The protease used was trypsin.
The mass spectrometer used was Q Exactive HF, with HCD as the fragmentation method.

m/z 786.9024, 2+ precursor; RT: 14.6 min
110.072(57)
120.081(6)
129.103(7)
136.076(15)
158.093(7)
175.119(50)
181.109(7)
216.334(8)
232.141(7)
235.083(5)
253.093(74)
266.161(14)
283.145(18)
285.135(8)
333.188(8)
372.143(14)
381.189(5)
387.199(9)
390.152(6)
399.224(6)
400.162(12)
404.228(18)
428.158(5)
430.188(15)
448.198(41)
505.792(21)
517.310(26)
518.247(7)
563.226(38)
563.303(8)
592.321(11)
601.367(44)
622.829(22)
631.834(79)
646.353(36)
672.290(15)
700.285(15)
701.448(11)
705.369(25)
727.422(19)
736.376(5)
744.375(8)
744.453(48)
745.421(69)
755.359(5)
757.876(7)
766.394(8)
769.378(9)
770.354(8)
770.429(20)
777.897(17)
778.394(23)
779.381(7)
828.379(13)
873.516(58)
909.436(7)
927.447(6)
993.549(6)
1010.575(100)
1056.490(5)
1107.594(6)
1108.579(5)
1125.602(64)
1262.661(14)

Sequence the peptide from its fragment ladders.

Precursor at m/z 786.9024 and 2+, hence neutral mass 1571.790 Da.

y-ion ladder, read starting at the C-terminus, from H2O plus a proton (19.018):
y1 175.119: +156.101 = R
y2 232.141: +57.022 = G
y3 333.188: +101.047 = T
y4 404.228: +71.040 = A
y5 517.310: +113.082 = L/I
y6 646.353: +129.043 = E
y7 745.421: +99.068 = V
y8 873.516: +128.095 = K
y9 1010.575: +137.059 = H
y10 1125.602: +115.027 = D
y11 1262.661: +137.059 = H
From: last y ion; to: whole peptide (MH+); difference: 310.14 = a gap consistent with F + Y

b ions, from the N-terminus, starting at a proton (1.007):
b(n) 448.198: +447.191 = a gap, left open
b(n) 563.226: +115.028 = D
b(n) 700.285: +137.059 = H
b(n) 828.379: +128.094 = K
b(n) 927.447: +99.068 = V
b(n) 1056.490: +129.043 = E

Sequence with mass gaps: [310.14 Da]HDHKVELATGR. I and L are not distinguished.

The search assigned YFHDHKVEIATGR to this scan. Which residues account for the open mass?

310.14 Da is YF, whose residues add up to 310.132.
Calculated mass 1571.784 Da; observed 1571.790 Da.

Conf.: 99%
Assigned peaks: y1 = 175.12; y2 = 232.14; y3 = 333.19; y4 = 404.23; y5 = 517.31; y6 = 646.35; y7 = 745.42; y8 = 873.52; y9 = 1010.58; y9++ = 505.79; y10 = 1125.60; y10++ = 563.30; y11 = 1262.66; y11++ = 631.83; y12++ = 705.37; b3 = 448.20; b4 = 563.23; b5 = 700.29; b6 = 828.38; b7 = 927.45; b8 = 1056.49; y1-NH3 = 158.09; y4-NH3 = 387.20; y9-NH3 = 993.55; y10-H2O = 1107.59; y10-NH3 = 1108.58; y11-H2O++ = 622.83; b3-H2O = 430.19; b7-H2O = 909.44; a2 = 283.15; a5 = 672.29; prec-H2O++ = 777.90; prec-NH3++ = 778.39; internal HD = 253.09; internal HK = 266.16; internal FH = 285.14; internal DHK = 381.19; internal HDH = 390.15; internal FHD = 400.16; internal HDHK = 518.25; imm. H = 110.07; imm. F = 120.08; imm. Y = 136.08